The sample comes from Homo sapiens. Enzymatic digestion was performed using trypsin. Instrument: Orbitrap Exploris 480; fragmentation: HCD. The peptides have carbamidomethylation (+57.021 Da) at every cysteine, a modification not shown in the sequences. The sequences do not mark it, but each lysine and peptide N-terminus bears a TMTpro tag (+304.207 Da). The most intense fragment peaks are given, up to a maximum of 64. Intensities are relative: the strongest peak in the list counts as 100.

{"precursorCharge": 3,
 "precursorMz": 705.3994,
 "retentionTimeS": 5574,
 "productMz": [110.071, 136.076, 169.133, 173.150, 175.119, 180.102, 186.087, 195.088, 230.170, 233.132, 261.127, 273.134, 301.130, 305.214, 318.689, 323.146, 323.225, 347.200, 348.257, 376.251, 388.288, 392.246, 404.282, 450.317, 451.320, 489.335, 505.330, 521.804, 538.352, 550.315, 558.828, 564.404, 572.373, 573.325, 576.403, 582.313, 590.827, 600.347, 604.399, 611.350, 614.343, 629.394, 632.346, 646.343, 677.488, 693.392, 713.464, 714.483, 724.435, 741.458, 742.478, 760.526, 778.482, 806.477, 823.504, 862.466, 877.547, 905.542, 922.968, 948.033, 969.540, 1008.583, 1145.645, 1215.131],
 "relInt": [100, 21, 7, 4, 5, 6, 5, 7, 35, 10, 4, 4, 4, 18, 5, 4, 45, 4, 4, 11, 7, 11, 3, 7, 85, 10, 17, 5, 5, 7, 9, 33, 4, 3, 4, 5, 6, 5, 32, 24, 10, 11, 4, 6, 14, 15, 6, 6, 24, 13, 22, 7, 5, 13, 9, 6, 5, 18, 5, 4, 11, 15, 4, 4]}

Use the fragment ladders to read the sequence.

The 3+ precursor ion, m/z 705.3994, has neutral mass 2113.176 Da.

y ions: C-terminus first, starting mass water plus a proton (19.018):
y1 451.320: +432.302 = K(+304.21)
y2 611.350: +160.030 = C(+57.02)
y3 724.435: +113.085 = L/I
y4 823.504: +99.069 = V
y6 1008.583: +185.079 = a mass that would fit A + N, or G + Q
y7 1145.645: +137.062 = H
Step from the final y ion to the whole peptide (MH+): 968.54 = a gap (residues unknown)

b series, N-terminal end first, starting from the mass of a proton (1.007):
b1 376.251: +375.244 = A with the terminal +304.21
b2 489.335: +113.084 = L/I
b4 693.392: +204.057 = a mass that would fit G + M(+15.99)
b5 806.477: +113.085 = L/I
b6 969.540: +163.063 = Y

These singly charged ions give only part of the sequence: AL<204.057>LYH<185.079>VLCK. Read L as L or I.

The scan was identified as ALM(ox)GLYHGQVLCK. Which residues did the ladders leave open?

- M(ox)G: calculated 204.057, observed 204.057
- GQ: calculated 185.080, observed 185.079
Its calculated mass is 2113.167 Da, and the precursor gives 2113.176.

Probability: 99%
Ions assigned:
y1	451.320
y2	611.350
y3	724.435
y4	823.504
y6	1008.583
y7	1145.645
y7 2+	573.325
b1	376.251
b2	489.335
b4	693.392
b5	806.477
b6	969.540
b8 2+	582.313
b9 2+	646.343
b3-CH4SO	572.373
b4-CH4SO	629.394
b5-CH4SO	742.478
b6-CH4SO	905.542
a1	348.257
a5	778.482
int. GQ	186.087
int. HG	195.088
int. LM(ox)-CO	233.132
int. LM(ox)	261.127
int. YH-CO	273.134
int. YH	301.130
int. HGQ	323.146
imm(H)	110.071
imm(Y)	136.076
cleaved tag	305.214